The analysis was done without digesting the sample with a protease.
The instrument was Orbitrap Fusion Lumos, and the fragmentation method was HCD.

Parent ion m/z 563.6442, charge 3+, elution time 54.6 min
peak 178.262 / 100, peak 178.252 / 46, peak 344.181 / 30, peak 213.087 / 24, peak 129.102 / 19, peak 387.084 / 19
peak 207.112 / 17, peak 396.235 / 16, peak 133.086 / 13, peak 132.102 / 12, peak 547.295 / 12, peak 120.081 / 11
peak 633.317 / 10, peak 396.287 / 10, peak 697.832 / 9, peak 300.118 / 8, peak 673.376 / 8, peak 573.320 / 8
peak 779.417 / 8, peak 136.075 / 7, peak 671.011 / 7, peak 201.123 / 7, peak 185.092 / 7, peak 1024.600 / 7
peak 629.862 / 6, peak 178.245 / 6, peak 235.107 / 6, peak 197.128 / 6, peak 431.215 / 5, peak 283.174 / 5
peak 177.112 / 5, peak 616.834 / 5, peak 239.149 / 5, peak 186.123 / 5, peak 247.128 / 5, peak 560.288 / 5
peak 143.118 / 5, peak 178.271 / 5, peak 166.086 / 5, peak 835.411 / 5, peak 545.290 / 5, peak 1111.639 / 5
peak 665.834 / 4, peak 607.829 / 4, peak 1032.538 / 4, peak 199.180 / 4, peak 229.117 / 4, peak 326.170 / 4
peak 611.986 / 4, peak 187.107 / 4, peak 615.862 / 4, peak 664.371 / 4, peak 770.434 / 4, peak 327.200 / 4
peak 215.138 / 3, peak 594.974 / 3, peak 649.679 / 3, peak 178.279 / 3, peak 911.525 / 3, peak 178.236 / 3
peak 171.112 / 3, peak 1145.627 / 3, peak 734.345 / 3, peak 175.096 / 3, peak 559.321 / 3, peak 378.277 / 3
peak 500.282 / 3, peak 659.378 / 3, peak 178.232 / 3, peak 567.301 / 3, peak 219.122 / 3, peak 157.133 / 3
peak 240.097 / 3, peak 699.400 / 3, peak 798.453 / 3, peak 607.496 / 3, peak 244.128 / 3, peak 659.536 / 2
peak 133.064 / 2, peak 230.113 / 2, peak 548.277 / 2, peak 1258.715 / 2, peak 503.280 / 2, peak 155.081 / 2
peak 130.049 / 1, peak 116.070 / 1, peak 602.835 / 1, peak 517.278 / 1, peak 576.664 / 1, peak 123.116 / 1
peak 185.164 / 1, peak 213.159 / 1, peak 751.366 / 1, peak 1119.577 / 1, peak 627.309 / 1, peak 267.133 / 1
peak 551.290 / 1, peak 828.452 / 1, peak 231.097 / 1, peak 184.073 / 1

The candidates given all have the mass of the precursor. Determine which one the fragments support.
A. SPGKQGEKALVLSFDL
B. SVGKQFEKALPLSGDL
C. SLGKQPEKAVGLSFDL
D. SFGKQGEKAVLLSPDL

Best fit: D

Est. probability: 0.99
Interpreted peaks:
132.102,y1
247.128,y2
344.181,y3
431.215,y4
699.400,y13²⁺
235.107,b2
548.277,b5
734.345,b7
1032.538,b10
1145.627,b11
573.320,b11²⁺
1258.715,b12
629.862,b12²⁺
673.376,b13²⁺
779.417,b15²⁺
229.117,y2-H2O
326.170,y3-H2O
664.371,b13-H2O²⁺
207.112,a2
300.118,internal-SPD
120.081,Imm-F